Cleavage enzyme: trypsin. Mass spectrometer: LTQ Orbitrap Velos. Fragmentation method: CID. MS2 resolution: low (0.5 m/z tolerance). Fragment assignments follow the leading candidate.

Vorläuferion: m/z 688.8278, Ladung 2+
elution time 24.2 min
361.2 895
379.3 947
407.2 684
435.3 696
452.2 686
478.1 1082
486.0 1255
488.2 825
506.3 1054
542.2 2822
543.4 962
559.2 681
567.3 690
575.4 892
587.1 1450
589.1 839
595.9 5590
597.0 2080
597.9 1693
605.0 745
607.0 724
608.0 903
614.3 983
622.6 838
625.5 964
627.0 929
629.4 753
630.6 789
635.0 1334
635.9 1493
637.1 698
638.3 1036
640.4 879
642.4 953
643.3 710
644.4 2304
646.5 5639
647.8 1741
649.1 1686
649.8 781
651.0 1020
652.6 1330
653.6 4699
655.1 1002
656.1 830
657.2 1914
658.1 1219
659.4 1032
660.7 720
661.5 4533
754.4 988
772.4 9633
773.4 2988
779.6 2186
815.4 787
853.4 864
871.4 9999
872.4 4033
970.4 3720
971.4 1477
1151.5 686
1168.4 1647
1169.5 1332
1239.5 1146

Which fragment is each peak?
{"y4+": 542.2, "y6+": 772.4, "y7+": 871.4, "y8+": 970.4, "y8++": 486.0, "y9++": 567.3, "y10++": 595.9, "y11++": 653.6, "b4+": 407.2, "b5+": 506.3, "y6-H2O+": 754.4, "y7-H2O+": 853.4, "b5-H2O+": 488.2, "a4+": 379.3, "a5+": 478.1, "y4+ M+1": 543.4, "y6+ M+1": 773.4, "y7+ M+1": 872.4, "y8+ M+1": 971.4}

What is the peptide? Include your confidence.
ADGYVVTEHTER
Confidence: very strong